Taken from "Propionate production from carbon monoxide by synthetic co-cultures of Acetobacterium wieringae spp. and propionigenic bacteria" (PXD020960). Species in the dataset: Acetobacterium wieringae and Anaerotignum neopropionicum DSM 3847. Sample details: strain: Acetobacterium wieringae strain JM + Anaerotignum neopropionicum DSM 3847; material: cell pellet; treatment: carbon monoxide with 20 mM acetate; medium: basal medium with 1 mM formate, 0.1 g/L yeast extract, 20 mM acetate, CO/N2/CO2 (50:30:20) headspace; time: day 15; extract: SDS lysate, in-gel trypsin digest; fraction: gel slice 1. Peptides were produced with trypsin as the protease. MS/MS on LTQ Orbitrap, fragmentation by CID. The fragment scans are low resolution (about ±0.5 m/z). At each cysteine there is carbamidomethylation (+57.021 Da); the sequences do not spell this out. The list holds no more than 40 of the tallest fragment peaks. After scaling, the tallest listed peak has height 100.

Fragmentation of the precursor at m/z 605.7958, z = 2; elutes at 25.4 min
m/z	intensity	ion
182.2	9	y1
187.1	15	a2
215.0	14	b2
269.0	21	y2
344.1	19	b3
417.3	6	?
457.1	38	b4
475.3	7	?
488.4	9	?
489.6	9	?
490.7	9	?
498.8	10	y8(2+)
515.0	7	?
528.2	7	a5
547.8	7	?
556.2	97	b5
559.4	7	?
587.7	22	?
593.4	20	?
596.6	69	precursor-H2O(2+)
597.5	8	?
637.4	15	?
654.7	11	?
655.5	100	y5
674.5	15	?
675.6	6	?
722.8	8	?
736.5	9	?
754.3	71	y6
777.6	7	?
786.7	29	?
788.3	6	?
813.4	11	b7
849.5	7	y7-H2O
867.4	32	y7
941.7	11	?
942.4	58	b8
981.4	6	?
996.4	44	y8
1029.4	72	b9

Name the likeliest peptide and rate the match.
DVELVKEESY, probability 99%

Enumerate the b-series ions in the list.
b2, b3, b4, b5, b7, b8 and b9.

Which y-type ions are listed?
y1, y2, y5, y6, y7 and y8.

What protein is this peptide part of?
Methionine--tRNA ligase (metG, A0A136WIV1, Anaerotignum neopropionicum), residues 151 to 160.

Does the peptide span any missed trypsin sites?
After K6; 1 in total.